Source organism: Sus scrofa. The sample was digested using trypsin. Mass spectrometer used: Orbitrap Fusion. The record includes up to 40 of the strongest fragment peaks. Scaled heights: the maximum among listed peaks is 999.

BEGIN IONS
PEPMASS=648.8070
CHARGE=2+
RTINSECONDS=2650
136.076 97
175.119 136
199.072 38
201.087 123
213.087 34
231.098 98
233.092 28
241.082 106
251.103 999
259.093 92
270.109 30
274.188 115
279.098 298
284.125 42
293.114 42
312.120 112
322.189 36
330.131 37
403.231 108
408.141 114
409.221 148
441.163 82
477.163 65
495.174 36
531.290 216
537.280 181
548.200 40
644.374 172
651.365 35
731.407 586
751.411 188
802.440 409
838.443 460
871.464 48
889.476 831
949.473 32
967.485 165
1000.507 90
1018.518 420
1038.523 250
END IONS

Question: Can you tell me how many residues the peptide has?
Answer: It contains 11 residues.

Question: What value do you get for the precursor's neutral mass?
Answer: Applying (m/z − 1.00728) × 2 yields 1295.599 Da.

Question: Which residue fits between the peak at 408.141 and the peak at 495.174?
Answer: A gap of 87.033 fits serine (S), residue mass 87.032.

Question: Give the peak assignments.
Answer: 175.119 (y(1)); 274.188 (y(2)); 403.231 (y(3)); 531.290 (y(4)); 644.374 (y(5)); 731.407 (y(6)); 802.440 (y(7)); 889.476 (y(8)); 1018.518 (y(9)); 279.098 (b(2)); 408.141 (b(3)); 495.174 (b(4)); 871.464 (y(8)-H2O); 1000.507 (y(9)-H2O); 477.163 (b(4)-H2O); 548.200 (b(5)-H2O); 251.103 (a(2)); 293.114 (internal-YE); 136.076 (Y immonium)

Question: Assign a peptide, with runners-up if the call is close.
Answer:
#1 DYESASLQEVR (high, 99%)
Probable second peptide in the scan: EEAESTLQSFR, 2+, precursor 648.81. Ions: 259.093 (b(2)); 322.189 (y(2)); 330.131 (b(3)); 409.221 (y(3)); 537.280 (y(4)); 751.411 (y(6)); 838.443 (y(7)); 967.485 (y(8)); 1038.523 (y(9))